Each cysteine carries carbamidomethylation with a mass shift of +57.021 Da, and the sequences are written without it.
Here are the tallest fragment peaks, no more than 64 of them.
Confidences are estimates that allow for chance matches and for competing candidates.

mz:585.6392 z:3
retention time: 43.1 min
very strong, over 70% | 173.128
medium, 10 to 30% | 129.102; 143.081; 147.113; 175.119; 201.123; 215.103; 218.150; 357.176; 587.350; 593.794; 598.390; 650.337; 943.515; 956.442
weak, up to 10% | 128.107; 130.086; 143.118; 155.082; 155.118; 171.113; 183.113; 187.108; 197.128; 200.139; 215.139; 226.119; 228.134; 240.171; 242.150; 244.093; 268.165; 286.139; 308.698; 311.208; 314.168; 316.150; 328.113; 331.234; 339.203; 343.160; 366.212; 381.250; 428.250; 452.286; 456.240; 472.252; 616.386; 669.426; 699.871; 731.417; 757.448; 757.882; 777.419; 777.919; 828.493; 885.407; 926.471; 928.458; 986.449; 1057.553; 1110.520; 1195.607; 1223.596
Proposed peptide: AAVDVLGGEPDDATLRR (99%)
Modified residues: none
Monoisotopic mass: 1753.8959 Da
Precursor error: -0.1 ppm
Bond coverage: 9 of 16
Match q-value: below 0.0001
Peak labels: 357.18 = b4, 175.12 = y1, 143.08 = b2, 593.79 = y11++, 650.34 = y12++, 286.14 = internal-AVD, 616.39 = y5, 228.13 = internal-LGG, 242.15 = b3, 472.25 = y8++, 926.47 = y8-NH3, 699.87 = y13++, 731.42 = y6, 328.11 = internal-PDD, 244.09 = internal-GGE, 366.21 = y6++, 308.70 = y5++
Apparently also in the isolation window: TVDLDRDNGVAPGIIAK (3+), giving 147.11 = y1, 201.12 = b2, 218.15 = y2, 316.15 = b3, 331.23 = y3, 598.39 = y6, 669.43 = y7, 986.45 = b9

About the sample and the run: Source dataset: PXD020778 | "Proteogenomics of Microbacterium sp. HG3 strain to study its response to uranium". Species: Microbacterium sp. Sample details: strain: HG3. Proteins were proteolysed with trypsin. Data were collected on Q Exactive HF.